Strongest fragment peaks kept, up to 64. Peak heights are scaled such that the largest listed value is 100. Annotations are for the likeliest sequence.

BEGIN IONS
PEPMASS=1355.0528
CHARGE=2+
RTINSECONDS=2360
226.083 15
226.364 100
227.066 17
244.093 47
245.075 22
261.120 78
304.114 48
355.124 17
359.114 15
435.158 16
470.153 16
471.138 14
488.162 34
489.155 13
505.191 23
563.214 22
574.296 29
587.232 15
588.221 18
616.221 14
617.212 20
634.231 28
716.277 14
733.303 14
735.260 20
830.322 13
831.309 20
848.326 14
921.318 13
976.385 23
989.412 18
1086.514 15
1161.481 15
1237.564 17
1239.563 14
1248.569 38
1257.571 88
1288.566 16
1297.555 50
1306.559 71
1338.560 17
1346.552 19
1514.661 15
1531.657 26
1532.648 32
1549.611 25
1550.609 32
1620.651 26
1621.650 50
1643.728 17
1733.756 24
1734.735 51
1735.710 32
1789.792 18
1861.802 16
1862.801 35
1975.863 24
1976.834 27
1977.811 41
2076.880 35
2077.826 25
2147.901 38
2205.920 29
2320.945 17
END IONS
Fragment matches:
- 244.093: y2-NH3
- 261.120: y2
- 304.114: b3
- 435.158: b4
- 488.162: y4-NH3
- 505.191: y4
- 563.214: b5
- 616.221: y5-H2O
- 617.212: y5-NH3
- 634.231: y5
- 716.277: y6-NH3
- 733.303: y6
- 735.260: b7
- 830.322: y7-H2O
- 831.309: y7-NH3
- 848.326: y7
- 921.318: b9
- 976.385: y8
- 1346.552: precursor-NH3++
- 1514.661: y13-NH3
- 1549.611: b14
- 1550.609: b14 iso1
- 1620.651: b15
- 1621.650: b15 iso1
- 1733.756: b16
- 1861.802: b17
- 1862.801: b17 iso1
- 1976.834: b18
Proposed peptide: TSDMQGDGEEQNKEALQDVEDENQ
Assignment confidence: 0.99
Mods: none
Elemental formula: C105H165N31O51S
Monoisotopic mass: 2708.0991 Da
Share of listed intensity explained: 41%
Cleavages seen: 13 of 23
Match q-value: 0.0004
Source protein: 14-3-3 protein epsilon (YWHAE, P62258)
Protein positions: 232-255
Precursor neutral mass: 2708.091 Da
Specificity: one end was not made by the enzyme
Residues whose order the peaks leave open: T1-D3, G6-D7, G8-E9, E10-E14, D21-E22, N23-Q24

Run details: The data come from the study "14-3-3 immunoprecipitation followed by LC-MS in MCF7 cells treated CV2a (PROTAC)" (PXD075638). The sample was taken from Homo sapiens. Sample conditions: strain: MCF7; material: cells; extract: pan-14-3-3 immunoprecipitation. Proteins were subjected to digestion with trypsin. Instrument: Orbitrap Exploris 480 (fragmentation by HCD).